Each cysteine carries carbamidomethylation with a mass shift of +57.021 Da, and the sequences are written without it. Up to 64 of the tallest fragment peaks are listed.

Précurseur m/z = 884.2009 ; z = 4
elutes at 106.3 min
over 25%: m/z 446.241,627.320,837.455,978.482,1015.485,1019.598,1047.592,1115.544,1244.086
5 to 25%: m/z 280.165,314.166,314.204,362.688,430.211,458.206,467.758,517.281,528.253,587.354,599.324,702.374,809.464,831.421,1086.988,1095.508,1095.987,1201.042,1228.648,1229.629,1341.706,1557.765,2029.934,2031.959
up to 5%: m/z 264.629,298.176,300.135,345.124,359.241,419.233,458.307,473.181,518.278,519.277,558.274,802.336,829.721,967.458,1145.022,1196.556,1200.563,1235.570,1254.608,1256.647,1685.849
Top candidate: RDQQVPLPIPTVCPSCQSELIHFEDEVALR
Reliability: 0.90
Calculated mass: 3532.7443 Da
Explained intensity: 85%
Cleavages seen: 20 of 29
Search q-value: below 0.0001
From protein: DNA ligase (ligA, Q8DT49)
Residues: 383-412
Taxon: Streptococcus mutans
Precursor neutral mass: 3532.774 Da
Order not fixed by the main ion series: R1-Q4, P10-T11, P14-C16, S18-E19, A28-R30
Matched peaks: b7 = 837.455 | b9 = 1047.592 | a9 = 1019.598 | b5 = 627.320 | y9 = 1115.544 | y17^2 = 1015.485 | y21^2 = 1244.086 | y8 = 978.482 | a7 = 809.464 | b6^2 = 362.688 | y5 = 587.354 | y18^2 = 1095.508 | y10 = 1228.648 | int(PTV-H2O) = 280.165 | y17 = 2029.934 | y7 = 831.421 | y13 = 1557.765 | b4 = 528.253 | int(PTVC) = 458.206 | b8^2 = 467.758 | a5 = 599.324 | y11 = 1341.706 | b5^2 = 314.166 | y6 = 702.374 | y18-NH3^2 = 1086.988 | int(PSCQ) = 473.181 | y21^3 = 829.721 | int(PTV) = 298.176 | y19^2 = 1145.022 | y9^2 = 558.274 | y4 = 458.307 | y21-NH3^2 = 1235.570 | y14 = 1685.849 | b4^2 = 264.629 | y3 = 359.241 | b7^2 = 419.233 | int(CPS) = 345.124

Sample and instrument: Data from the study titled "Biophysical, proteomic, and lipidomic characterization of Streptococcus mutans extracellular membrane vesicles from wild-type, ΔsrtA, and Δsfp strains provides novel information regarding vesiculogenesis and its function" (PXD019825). The sample was sourced from Streptococcus mutans serotype C. Experimental condition: material: cytoplasmic membrane; medium: Terleckyj defined medium; genotype: srtA deletion. For digestion, trypsin was used. Instrument used: Q Exactive HF.